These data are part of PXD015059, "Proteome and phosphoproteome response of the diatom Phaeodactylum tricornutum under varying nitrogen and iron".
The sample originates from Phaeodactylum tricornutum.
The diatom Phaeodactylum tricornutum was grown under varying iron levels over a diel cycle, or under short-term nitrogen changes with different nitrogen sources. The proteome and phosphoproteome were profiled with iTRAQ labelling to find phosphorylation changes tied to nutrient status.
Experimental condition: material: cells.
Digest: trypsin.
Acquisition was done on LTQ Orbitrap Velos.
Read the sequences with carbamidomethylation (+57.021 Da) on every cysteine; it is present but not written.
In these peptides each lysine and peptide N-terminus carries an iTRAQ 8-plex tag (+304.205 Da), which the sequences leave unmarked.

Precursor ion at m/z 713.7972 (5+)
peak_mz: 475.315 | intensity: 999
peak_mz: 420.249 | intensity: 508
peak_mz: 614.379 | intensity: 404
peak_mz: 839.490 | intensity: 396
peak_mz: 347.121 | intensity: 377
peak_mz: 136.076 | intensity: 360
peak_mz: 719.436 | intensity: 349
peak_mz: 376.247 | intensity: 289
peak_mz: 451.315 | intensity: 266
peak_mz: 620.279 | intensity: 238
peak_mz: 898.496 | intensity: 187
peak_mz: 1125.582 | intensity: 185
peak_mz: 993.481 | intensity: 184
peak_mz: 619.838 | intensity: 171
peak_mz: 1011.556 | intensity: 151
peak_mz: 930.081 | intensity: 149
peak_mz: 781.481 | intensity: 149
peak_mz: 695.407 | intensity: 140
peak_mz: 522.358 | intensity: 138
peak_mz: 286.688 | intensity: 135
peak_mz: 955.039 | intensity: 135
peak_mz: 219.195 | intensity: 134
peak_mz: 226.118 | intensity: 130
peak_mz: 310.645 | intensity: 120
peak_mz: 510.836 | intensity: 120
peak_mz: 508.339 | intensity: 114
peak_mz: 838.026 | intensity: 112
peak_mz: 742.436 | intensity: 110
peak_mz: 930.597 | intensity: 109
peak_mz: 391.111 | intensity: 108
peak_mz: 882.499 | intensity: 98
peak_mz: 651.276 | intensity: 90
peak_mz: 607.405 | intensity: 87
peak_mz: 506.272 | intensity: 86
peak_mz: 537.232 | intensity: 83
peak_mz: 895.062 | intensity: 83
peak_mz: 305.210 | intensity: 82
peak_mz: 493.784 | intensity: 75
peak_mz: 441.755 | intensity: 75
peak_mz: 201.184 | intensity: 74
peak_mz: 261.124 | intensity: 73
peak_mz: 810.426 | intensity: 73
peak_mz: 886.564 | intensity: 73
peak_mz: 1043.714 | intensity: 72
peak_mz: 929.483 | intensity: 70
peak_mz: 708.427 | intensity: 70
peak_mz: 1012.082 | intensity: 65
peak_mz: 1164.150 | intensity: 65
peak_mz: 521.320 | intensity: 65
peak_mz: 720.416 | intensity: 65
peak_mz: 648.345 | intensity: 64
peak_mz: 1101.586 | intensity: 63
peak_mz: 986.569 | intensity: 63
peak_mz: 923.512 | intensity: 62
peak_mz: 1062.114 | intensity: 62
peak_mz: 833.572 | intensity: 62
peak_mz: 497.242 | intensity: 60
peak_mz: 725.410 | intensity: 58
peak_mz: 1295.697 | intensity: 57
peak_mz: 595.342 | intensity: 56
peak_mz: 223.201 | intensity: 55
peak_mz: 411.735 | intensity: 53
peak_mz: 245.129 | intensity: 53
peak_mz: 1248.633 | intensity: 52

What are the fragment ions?
  451.315 y1
  614.379 y2
  742.436 y3
  839.490 y4
  420.249 y4(2+)
  986.569 y5
  493.784 y5(2+)
  1101.586 y6
  1248.633 y7
  898.496 y9(2+)
  955.039 y10(2+)
  1062.114 y12(2+)
  1164.150 y14(2+)
  376.247 b1
  475.315 b2
  719.436 b4
  882.499 b5
  1011.556 b6
  1125.582 b7
  1295.697 b9
  725.410 y3-NH3
  411.735 y4-NH3(2+)
  226.118 internal PQ
  245.129 internal PF
  537.232 internal PFYE
  651.276 internal PFYEN
  810.426 internal DKFD
  136.076 immonium Y
  305.210 tag ion

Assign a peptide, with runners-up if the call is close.
AVPFYENLGFTLIDKFDFPQYK
Estimated confidence: 0.99

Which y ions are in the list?
y1, y2, y3, y4, y5, y6, y7, y9, y10, y12 and y14.

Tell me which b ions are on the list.
b1, b2, b4, b5, b6, b7 and b9.

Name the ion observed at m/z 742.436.
That peak, m/z 742.436, is y3: the last 3 residues (QYK), charge 1+.